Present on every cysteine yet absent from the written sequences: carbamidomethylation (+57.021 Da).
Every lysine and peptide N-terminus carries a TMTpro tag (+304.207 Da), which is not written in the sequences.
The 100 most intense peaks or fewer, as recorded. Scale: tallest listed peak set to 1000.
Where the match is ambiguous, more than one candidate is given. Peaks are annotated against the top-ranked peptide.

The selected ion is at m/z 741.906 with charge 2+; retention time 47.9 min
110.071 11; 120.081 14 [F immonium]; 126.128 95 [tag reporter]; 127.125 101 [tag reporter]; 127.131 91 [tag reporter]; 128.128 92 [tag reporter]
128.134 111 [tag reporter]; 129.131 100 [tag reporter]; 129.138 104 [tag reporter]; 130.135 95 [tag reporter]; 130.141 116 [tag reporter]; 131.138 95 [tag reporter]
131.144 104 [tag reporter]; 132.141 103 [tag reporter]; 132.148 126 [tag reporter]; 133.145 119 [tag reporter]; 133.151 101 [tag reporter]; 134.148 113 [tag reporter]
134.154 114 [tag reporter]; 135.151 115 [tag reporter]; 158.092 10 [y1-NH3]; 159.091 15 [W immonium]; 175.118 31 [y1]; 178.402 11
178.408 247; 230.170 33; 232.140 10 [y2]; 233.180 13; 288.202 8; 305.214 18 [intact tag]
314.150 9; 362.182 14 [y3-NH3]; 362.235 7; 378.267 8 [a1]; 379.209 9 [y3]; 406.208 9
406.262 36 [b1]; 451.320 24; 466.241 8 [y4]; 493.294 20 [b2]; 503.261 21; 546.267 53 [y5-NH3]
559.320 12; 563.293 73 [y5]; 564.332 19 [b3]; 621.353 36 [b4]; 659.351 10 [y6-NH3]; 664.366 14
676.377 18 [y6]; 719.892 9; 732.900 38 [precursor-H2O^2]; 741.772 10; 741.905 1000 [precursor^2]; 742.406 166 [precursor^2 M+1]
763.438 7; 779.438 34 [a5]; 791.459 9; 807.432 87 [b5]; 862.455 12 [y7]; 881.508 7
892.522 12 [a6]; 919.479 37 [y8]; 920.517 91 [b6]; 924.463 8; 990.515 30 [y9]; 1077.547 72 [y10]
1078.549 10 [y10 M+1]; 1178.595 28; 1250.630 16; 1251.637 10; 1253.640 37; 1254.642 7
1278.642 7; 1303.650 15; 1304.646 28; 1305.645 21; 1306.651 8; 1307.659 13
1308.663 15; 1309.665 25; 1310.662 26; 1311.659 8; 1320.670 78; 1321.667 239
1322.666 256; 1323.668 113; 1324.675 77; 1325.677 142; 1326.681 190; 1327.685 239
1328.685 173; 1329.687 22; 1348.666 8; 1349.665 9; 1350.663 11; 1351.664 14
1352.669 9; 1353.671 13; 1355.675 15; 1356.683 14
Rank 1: TSAGWLPSFGR
Est. probability: 99%
Molecular formula: C62[13C]7H104N16[15N]2O18

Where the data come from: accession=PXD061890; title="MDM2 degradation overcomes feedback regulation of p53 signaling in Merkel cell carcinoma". Sampled organism(s): Homo sapiens. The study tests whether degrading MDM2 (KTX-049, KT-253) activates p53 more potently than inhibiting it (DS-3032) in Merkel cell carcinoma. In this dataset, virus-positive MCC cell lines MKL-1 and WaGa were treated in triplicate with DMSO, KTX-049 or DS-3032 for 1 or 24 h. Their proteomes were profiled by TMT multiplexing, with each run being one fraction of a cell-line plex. Proteins were proteolysed with trypsin. Which instrument and fragmentation? Orbitrap Fusion Lumos and HCD.